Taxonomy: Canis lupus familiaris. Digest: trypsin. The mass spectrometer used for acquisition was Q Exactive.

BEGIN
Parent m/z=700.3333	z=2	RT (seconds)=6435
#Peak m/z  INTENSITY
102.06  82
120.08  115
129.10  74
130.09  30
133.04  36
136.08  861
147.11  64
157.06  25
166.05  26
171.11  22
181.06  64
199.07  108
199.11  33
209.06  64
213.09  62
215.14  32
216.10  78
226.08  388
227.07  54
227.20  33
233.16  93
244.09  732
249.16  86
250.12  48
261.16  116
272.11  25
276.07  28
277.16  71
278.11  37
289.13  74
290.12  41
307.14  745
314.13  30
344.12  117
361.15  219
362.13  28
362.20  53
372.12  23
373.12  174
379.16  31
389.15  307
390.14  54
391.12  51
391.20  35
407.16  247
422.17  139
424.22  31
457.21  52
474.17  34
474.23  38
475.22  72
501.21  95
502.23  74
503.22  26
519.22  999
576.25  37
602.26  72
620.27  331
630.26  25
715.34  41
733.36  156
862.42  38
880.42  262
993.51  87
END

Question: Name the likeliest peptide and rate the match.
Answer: ENYLFLTPDC(cam)K [99%]

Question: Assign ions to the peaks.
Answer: 519.22 [y4]; 136.08 [Imm-Y]; 307.14 [y2]; 244.09 [b2]; 226.08 [b2-H2O]; 620.27 [y5]; 389.15 [b3-H2O]; 880.42 [y7]; 407.16 [b3]; 373.12 [internal PDC(cam)]; 733.36 [y6]; 422.17 [y3]; 261.16 [internal LF]; 120.08 [Imm-F]; 501.21 [y4-H2O]; 233.16 [internal LF-CO]; 993.51 [y8]; 249.16 [internal YL-CO]; 102.06 [a1]; 216.10 [a2]; 129.10 [y1-H2O]; 502.23 [b4-H2O]; 289.13 [y2-H2O]; 602.26 [y5-H2O]; 277.16 [internal YL]; 147.11 [y1]; 213.09 [internal PD]; 227.07 [b2-NH3]; 250.12 [internal NY-CO]; 715.34 [y6-H2O]; 290.12 [y2-NH3]; 862.42 [y7-H2O]; 278.11 [internal NY]; 133.04 [Imm-C(cam)]; 474.17 [internal TPDC(cam)]; 199.11 [internal TP]; 215.14 [internal LT]; 379.16 [a3]; 424.22 [internal YLF]; 314.13 [internal TPD]; 130.09 [y1-NH3]; 276.07 [internal DC(cam)]; 503.22 [b4-NH3]; 171.11 [internal TP-CO]

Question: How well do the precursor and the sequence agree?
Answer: The error is +2.2 ppm relative to the theoretical m/z of 700.3318.

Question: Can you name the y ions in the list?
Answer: y1, y2, y3, y4, y5, y6, y7 and y8.

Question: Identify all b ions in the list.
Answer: b2 and b3.